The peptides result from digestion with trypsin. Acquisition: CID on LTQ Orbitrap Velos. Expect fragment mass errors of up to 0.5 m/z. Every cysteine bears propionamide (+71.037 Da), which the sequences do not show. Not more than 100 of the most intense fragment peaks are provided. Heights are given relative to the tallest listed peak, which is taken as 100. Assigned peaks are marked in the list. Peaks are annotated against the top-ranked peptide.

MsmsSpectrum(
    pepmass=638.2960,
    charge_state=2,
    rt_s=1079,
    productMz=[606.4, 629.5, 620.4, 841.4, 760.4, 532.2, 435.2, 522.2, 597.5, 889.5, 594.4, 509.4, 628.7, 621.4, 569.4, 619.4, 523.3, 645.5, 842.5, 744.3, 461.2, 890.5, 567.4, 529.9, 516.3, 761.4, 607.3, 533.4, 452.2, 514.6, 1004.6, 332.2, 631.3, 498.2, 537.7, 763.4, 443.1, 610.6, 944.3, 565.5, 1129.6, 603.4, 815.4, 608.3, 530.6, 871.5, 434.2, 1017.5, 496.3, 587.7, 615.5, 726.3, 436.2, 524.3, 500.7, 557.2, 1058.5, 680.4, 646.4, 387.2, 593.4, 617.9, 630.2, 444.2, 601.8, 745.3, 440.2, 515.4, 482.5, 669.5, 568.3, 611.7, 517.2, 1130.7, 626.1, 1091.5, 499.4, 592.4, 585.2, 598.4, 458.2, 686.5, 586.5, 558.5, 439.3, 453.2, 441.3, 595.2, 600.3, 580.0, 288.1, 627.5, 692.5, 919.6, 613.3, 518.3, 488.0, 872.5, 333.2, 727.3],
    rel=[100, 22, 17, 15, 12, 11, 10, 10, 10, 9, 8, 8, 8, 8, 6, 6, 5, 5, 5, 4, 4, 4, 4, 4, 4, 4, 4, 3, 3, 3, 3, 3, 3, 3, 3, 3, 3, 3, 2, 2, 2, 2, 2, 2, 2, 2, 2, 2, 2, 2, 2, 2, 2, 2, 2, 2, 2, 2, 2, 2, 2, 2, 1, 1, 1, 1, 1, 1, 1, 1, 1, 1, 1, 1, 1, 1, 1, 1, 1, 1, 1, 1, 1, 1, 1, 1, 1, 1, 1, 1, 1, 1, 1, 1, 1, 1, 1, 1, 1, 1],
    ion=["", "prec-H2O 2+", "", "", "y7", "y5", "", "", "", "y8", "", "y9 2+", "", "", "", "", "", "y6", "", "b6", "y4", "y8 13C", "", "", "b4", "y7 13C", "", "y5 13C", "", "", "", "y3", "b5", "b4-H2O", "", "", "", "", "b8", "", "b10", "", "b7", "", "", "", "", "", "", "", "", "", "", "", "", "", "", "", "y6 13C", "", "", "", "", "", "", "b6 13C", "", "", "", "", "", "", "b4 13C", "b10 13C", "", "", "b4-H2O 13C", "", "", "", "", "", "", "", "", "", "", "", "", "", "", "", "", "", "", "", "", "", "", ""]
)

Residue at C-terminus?
K, lysine.

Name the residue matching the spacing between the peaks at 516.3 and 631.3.
Gap 115.0: aspartate (D), residue mass 115.0.

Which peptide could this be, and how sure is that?
1) (-17.03)-QM(+15.99)KEDLAENAK, near certain, 99%

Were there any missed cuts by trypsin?
1 altogether: after K3.

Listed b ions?
b4, b5, b6, b7, b8 and b10.

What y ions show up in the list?
y3, y4, y5, y6, y7, y8 and y9.